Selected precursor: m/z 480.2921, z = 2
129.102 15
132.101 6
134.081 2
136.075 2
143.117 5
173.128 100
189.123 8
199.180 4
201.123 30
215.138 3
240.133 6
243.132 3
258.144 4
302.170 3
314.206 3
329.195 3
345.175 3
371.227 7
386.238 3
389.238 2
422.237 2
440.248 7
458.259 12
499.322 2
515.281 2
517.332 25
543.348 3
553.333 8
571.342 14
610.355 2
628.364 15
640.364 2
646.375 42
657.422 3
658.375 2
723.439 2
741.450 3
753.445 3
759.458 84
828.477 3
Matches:
1. SLLEKSLGL: very strong
Modified residues: none; Mass error: -0.3 ppm; Share of listed intensity explained: 88%
Assigned peaks: 173.128: a2 | 759.458: y7 | 646.375: y6 | 201.123: b2 | 517.332: y5 | 628.364: y6-H2O | 571.342: b5 | 458.259: int LEKS | 189.123: y2 | 553.333: b5-H2O | 371.227: y4-H2O | 132.101: y1 | 240.133: int EK-H2O | 258.144: int EK | 741.450: y7-H2O | 828.477: b8 | 543.348: a5 | 314.206: b3 | 243.132: int LE | 345.175: int EKS | 215.138: int LE-CO | 753.445: b7-H2O | 386.238: int KSLG | 640.364: b6-H2O | 658.375: b6 | 389.238: y4 | 499.322: y5-H2O

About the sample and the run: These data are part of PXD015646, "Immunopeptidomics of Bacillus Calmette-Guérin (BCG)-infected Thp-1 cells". The spectra come from peptides that were not subjected to protease digestion. Measured on Orbitrap Fusion Lumos.